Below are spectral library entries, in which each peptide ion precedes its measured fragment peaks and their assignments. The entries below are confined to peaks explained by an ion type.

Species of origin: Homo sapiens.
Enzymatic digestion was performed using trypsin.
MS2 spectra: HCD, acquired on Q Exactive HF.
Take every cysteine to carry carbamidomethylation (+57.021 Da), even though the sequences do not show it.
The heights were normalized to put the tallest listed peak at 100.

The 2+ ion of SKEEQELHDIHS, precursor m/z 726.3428
<pre>
101.071; 34 = Q immonium
102.056; 19 = E immonium
110.071; 100 = H immonium
216.134; 42 = b2
225.099; 26 = y2-H2O
243.109; 87 = y2
327.165; 24 = b3-H2O
345.177; 18 = b3
356.191; 34 = y3
548.751; 29 = b9(2+)
608.278; 30 = y5
673.817; 25 = b11(2+)
717.344; 42 = precursor-H2O(2+)
717.833; 25 = precursor-NH3(2+)
1096.489; 61 = b9
1209.584; 54 = b10
1236.543; 30 = y10
</pre>
Certainty: 98%